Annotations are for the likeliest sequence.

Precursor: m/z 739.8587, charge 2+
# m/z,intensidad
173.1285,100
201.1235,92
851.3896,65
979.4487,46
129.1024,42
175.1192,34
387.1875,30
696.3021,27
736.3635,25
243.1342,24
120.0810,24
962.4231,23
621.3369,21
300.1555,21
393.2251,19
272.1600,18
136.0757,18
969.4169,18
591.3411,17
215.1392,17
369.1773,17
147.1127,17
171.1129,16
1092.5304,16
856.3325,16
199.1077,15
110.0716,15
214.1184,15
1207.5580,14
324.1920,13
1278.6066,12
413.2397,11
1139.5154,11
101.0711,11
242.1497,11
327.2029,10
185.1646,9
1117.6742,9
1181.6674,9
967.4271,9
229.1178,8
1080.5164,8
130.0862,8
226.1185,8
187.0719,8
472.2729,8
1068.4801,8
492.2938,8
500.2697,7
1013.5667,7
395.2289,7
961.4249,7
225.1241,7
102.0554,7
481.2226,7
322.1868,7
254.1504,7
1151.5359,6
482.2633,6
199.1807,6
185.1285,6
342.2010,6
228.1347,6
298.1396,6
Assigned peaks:
175.1192 y1 +R
322.1868 y2 +F
393.2251 y3 +A
492.2938 y4 +V
621.3369 y5 +E
736.3635 y6 +D
851.3896 y7 +N(deam)
979.4487 y8 +Q
1092.5304 y9 +L
1207.5580 y10 +D
1278.6066 y11 +A
201.1235 b2 +SL
272.1600 b3 +A
387.1875 b4 +D
500.2697 b5 +L
962.4231 y8-17
481.2226 y8-18(2+)
254.1504 b3-18
369.1773 b4-18
482.2633 b5-18
969.4169 b9-18
1068.4801 b10-18
1139.5154 b11-18
173.1285 a2
171.1129 internal-VA
185.1285 internal-LA
187.0719 internal-AD
229.1178 internal-DL
242.1497 internal-LQ
300.1555 internal-LAD
413.2397 internal-LADL
101.0711 imm(Q)
102.0554 imm(E)
120.0810 imm(F)
Top candidate: SLADLQN(deam)DEVAFR
How sure: high
Also possible: none in contention
Elemental formula: C63H99N17O24
Theoretical neutral mass: 1477.7049 Da
Error: -1.4 ppm
Bond coverage: 11 of 12
Protein: Small ribosomal subunit protein eS1 (RPS3A, P61247)
Position in protein: 70-82
Species: Homo sapiens
Stretches of unproven order: S1-L2

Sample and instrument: The origin of the sample is Homo sapiens. Conditions of this sample: strain: primary erythroid progenitor (CFU-E) cells; material: whole cell lysate; clinical group: healthy donor; treatment: unstimulated, growth factor deprived; method: label-free LC-MS/MS, Q Exactive. Dissociation method: HCD.